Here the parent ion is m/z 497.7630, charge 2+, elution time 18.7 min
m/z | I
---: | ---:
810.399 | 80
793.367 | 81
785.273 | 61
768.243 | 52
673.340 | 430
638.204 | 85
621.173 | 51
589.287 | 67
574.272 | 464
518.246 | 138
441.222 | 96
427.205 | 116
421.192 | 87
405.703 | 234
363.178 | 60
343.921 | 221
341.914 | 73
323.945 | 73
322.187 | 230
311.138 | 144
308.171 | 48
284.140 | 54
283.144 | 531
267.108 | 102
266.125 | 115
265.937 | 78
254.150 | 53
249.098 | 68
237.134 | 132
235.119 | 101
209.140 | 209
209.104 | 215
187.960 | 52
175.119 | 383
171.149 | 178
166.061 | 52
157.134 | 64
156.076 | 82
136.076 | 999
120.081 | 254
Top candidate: IAHVFHDR, 99%
Molecular formula: C45H67N15O11 | Precursor error: -3.0 ppm | Intensity explained: 37% | Cleavages seen: 6 of 7 | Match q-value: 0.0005
Assigned peaks: 175.12 = y1; 427.21 = y3; 574.27 = y4; 673.34 = y5; 810.40 = y6; 405.70 = y6^2+; 441.22 = y7^2+; 322.19 = b3; 793.37 = y6-NH3; 157.13 = a2; 308.17 = internal-AHV; 120.08 = immonium F

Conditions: Proteolytic enzyme: trypsin.